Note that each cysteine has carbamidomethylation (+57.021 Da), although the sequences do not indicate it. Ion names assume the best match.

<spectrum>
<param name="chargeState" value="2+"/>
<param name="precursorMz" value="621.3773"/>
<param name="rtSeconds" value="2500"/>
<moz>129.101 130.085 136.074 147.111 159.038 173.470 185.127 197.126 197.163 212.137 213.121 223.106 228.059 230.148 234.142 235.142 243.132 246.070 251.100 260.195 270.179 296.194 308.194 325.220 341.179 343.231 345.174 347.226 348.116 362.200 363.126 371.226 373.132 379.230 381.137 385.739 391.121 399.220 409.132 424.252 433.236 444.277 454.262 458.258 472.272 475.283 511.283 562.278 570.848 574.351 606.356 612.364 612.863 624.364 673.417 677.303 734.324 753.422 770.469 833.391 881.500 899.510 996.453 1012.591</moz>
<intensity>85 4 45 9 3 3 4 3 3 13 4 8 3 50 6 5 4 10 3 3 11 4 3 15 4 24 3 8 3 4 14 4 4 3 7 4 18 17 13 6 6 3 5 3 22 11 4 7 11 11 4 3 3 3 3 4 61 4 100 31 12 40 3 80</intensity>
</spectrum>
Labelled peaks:
| m/z | ion |
|---|---|
| 147.111 | y1 +K |
| 260.195 | y2 +L |
| 347.226 | y3 +S |
| 475.283 | y4 +Q |
| 574.351 | y5 +V |
| 673.417 | y6 +V |
| 770.469 | y7 +P |
| 385.739 | y7 2+ |
| 899.510 | y8 +E |
| 1012.591 | y9 +L |
| 570.848 | y10 2+ +K |
| 230.148 | b2 +TK |
| 343.231 | b3 +L |
| 472.272 | b4 +E |
| 129.101 | y1-H2O |
| 130.085 | y1-NH3 |
| 458.258 | y4-NH3 |
| 881.500 | y8-H2O |
| 212.137 | b2-H2O |
| 213.121 | b2-NH3 |
| 325.220 | b3-H2O |
| 454.262 | b4-H2O |
| 444.277 | a4 |
| 612.364 | parent-H2O 2+ |
| 612.863 | parent-NH3 2+ |
| 197.126 | int(PV) |
| 243.132 | int(LE) |
| 296.194 | int(PVV) |
| 371.226 | int(KLE) |
| 424.252 | int(PVVQ) |
| 511.283 | int(PVVQS) |
| 624.364 | int(PVVQSL) |
Match: TKLEPVVQSLK
Confidence: 99%
Elemental formula: C56H100N14O17

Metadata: Material from Labeo rohita was analysed. Sample conditions: material: intestine tissue; treatment: vehicle (PBS injection); time: 48 hours post infection. The proteins had been digested by trypsin. For these measurements the instrument was Orbitrap Fusion and fragmentation was done by HCD.